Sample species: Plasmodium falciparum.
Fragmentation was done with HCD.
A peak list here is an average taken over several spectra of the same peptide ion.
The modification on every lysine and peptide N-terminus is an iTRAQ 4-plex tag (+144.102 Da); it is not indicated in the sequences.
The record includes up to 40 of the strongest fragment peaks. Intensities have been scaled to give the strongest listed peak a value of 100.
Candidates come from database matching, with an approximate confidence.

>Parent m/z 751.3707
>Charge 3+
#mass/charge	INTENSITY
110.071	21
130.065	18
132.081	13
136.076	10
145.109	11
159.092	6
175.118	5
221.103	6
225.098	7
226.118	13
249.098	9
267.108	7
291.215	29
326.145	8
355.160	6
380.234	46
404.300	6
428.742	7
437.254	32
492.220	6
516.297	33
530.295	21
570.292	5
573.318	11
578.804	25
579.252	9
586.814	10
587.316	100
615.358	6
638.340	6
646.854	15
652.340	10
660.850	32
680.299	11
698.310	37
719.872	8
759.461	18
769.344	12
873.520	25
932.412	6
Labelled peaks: 110.071: H immonium, 136.076: Y immonium, 145.109: intact tag, 159.092: W immonium, 225.098: HS internal, 226.118: PQ internal, 249.098: EH-H2O internal, 267.108: EH internal, 326.145: y3-H2O, 355.160: PQE internal, 380.234: b4^2+, 428.742: b5-NH3^2+, 437.254: b5^2+, 492.220: PQEH internal, 530.295: b6^2+, 578.804: b7-NH3^2+, 579.252: PQEHS internal, 587.316: b7^2+, 652.340: b8-NH3^2+, 660.850: b8^2+, 680.299: y6-H2O, 698.310: y6, 759.461: b4, 769.344: y7, 932.412: y8
Proposed sequence: LKNDNWNFYAPQEHST [0.90]
Modified residues: only the fixed ones | Monoisotopic mass: 2251.0902 Da | Matched intensity: 71% | Bond coverage: 7 of 15 | Order not fixed by the main ion series: L1-D4, P11-T16